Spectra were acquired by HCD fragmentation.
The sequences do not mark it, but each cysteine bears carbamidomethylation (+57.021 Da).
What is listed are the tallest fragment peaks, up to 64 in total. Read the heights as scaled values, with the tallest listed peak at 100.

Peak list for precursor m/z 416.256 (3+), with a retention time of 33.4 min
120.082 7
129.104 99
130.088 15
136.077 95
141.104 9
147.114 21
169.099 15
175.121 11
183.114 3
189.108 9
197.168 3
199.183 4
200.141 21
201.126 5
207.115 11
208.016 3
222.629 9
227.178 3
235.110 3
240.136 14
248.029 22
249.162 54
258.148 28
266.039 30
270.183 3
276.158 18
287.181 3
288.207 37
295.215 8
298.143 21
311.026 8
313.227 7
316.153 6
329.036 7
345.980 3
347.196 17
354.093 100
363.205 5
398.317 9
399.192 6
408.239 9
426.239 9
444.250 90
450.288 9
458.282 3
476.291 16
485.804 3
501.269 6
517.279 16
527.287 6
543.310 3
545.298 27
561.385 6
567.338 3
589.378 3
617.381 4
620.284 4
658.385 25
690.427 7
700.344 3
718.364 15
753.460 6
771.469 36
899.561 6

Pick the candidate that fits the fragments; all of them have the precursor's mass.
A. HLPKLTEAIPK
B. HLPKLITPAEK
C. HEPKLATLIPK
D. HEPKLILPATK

Candidate B: HLPKLITPAEK.

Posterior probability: 99%
Assigned peaks:
  129.104 y1-H2O
  130.088 y1-NH3
  147.114 y1
  222.629 y4^2+
  258.148 y2-H2O
  276.158 y2
  298.143 internal PAE
  347.196 y3
  399.192 internal TPAE
  426.239 y4-H2O
  444.250 y4
  450.288 y8^2+
  527.287 y5-H2O
  545.298 y5
  658.385 y6
  753.460 y7-H2O
  771.469 y7
  899.561 y8